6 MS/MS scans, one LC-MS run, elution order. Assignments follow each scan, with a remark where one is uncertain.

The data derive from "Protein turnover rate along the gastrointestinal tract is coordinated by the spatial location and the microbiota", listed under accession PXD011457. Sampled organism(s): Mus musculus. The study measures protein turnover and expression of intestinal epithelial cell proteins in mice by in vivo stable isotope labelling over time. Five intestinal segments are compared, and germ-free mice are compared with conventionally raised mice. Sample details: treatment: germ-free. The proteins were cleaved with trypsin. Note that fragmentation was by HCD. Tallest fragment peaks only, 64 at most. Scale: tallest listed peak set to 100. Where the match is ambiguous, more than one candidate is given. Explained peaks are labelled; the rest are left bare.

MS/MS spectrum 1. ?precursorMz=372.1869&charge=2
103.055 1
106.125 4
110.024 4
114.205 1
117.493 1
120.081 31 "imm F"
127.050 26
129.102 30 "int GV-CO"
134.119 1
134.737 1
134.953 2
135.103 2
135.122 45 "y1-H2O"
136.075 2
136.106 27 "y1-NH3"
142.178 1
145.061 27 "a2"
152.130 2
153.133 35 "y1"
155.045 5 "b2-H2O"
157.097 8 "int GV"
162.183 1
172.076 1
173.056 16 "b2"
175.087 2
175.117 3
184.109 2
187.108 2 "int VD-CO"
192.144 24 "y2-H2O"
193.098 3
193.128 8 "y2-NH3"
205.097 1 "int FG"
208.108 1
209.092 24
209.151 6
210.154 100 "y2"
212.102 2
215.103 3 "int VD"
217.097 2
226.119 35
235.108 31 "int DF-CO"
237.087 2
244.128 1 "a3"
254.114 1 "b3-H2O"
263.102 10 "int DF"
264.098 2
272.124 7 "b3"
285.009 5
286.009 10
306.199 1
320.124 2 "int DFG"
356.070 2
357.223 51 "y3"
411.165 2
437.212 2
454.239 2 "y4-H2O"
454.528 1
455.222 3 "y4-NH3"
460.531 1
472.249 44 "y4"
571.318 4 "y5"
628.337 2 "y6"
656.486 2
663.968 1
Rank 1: DGVDFGK(+6) (prob. 0.99)
Mods: a heavy SILAC label on K7
Error: -0.1 ppm
Explained intensity: 76%
Species: Mus musculus
Measured neutral mass: 742.359 Da
Order not fixed by the main ion series: none

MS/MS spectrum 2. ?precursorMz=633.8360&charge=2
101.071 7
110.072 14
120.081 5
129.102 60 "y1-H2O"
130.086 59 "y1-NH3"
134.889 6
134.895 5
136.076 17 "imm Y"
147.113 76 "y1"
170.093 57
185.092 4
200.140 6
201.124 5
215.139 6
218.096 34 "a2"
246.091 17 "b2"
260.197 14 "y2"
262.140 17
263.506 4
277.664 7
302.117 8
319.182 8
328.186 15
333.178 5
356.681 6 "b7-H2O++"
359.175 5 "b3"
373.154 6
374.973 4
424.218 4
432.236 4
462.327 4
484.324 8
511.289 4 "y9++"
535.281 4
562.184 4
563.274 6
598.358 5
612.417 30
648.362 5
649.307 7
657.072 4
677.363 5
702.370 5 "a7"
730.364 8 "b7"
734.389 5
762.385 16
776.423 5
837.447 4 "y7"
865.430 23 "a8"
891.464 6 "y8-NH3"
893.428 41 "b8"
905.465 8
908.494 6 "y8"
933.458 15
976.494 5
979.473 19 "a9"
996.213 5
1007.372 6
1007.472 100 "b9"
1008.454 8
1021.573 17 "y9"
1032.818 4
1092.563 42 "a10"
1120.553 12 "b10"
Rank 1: (cam)-GMLARGSYNIK (prob. 0.65); GM(cam)LARGSYNIK (prob. 0.05); another sequence or form (prob. 0.30)
The doubt is over which residue is modified.
Measured neutral mass: 1265.657 Da

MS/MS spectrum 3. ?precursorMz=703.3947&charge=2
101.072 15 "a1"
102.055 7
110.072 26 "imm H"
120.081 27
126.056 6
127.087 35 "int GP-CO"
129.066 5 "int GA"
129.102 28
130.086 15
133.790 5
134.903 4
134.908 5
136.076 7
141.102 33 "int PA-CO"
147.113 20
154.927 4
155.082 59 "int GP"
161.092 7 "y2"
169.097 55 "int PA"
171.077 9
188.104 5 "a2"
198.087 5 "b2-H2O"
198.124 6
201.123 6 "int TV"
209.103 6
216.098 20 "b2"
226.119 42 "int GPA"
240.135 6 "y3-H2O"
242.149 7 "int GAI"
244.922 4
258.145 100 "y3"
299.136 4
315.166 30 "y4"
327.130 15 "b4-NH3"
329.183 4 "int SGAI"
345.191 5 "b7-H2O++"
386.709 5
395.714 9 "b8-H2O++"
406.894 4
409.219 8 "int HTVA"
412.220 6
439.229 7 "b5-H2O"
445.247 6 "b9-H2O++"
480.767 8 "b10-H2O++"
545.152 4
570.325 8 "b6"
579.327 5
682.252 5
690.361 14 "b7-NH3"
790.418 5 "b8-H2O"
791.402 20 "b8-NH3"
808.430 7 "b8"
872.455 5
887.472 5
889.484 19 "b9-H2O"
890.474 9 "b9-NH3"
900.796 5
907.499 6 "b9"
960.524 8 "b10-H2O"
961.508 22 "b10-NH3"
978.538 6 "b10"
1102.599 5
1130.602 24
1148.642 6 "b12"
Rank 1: QSGAIIHTVALGPAA (prob. 0.99)
Mods: none
Error: +1.7 ppm
Explained intensity: 74%
Species: Mus musculus
Measured neutral mass: 1404.775 Da
Order not fixed by the main ion series: Q1-S2, G3-I6, H7-T8

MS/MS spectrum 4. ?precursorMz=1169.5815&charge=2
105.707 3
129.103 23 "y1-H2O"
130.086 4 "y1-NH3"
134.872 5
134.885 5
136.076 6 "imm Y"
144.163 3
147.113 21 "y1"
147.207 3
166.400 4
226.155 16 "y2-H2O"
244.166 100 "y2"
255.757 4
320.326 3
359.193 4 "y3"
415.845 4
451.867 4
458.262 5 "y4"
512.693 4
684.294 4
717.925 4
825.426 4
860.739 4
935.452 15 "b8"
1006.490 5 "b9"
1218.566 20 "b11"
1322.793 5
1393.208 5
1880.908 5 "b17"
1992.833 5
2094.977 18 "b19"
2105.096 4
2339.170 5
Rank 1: IYRNTGTEAPDYLATVDVDPK (prob. 0.90)
Mods: none
Error: -0.2 ppm
Explained intensity: 75%
Measured neutral mass: 2337.148 Da
Order not fixed by the main ion series: I1-E8, P10-D11, Y12-D17

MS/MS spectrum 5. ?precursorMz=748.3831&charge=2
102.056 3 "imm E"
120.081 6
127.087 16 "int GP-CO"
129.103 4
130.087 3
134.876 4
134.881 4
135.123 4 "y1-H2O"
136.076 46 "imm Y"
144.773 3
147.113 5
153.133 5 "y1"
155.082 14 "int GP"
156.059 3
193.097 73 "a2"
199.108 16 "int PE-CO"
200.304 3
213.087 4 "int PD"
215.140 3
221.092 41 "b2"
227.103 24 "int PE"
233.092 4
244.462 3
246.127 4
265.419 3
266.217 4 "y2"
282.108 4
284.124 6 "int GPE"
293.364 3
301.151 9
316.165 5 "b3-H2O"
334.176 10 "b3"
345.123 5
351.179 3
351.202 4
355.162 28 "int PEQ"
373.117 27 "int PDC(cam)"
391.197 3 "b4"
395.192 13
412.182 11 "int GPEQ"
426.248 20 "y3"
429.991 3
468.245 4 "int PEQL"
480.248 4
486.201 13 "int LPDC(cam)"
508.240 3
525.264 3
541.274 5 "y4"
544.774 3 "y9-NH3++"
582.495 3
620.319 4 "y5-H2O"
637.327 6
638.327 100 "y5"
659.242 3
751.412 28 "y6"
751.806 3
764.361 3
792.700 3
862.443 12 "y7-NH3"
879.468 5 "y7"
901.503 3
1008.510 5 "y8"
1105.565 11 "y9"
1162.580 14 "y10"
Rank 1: GYLGPEQLPDC(cam)LK(+6) (prob. 0.99)
Mods: carbamidomethylation on C11 and a heavy SILAC label on K13
Error: +2.2 ppm
Explained intensity: 81%
Species: Mus musculus
Measured neutral mass: 1494.752 Da
Order not fixed by the main ion series: G1-Y2

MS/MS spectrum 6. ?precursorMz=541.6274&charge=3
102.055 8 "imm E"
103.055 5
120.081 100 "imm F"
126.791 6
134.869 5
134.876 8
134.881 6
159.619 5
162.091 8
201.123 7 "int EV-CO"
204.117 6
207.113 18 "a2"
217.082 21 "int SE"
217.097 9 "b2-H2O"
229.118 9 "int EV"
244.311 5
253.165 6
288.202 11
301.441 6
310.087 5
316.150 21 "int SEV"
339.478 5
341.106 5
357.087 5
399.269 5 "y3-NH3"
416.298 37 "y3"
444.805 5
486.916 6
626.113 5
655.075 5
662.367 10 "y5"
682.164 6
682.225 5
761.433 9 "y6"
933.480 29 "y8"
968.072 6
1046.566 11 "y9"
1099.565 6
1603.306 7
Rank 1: FSEVILGDVMDIRK as its M+1 isotope (prob. 0.90)
Mods: none
Explained intensity: 67%
Species: Mus musculus
Measured neutral mass: 1621.860 Da (M+1 peak)
Order not fixed by the main ion series: F1-I5, G7-D8, M10-D11, I12-K14